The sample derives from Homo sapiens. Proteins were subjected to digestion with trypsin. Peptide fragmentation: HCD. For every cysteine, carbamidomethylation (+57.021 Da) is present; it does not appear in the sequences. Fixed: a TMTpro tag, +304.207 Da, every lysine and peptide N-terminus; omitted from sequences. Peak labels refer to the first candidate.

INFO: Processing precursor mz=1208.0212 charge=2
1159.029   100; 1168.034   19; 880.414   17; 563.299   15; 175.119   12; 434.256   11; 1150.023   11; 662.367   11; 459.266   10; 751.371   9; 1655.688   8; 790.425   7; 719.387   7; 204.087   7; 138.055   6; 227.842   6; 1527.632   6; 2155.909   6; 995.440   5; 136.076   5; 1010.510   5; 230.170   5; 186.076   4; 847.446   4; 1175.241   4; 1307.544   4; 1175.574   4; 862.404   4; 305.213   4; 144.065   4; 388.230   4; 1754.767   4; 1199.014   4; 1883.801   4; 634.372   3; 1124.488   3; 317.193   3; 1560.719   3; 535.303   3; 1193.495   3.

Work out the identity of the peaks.
175.119 -> y1 +R, 317.193 -> y3 +AA, 388.230 -> y4 +A, 459.266 -> y5 +A, 751.371 -> y7 +YE, 880.414 -> y8 +E, 995.440 -> y9 +D, 1124.488 -> y10 +E, 434.256 -> b1 +E, 563.299 -> b2 +E, 662.367 -> b3 +V, 719.387 -> b4 +G, 790.425 -> b5 +A, 847.446 -> b6 +G, 1010.510 -> b7 +Y, 862.404 -> y8-H2O, 1193.495 -> y11-H3PO4, 1307.544 -> y12-H3PO4, 1527.632 -> y14-H3PO4, 1655.688 -> y16-H3PO4, 1754.767 -> y17-H3PO4, 1883.801 -> y18-H3PO4, 535.303 -> a2, 634.372 -> a3, 1159.029 -> prec-H3PO4++, 1199.014 -> prec-H2O++, 136.076 -> Imm-Y, 305.213 -> tag ion

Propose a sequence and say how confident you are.
EEVGAGYNS(ph)EDEYEAAAAR (confidence 0.99)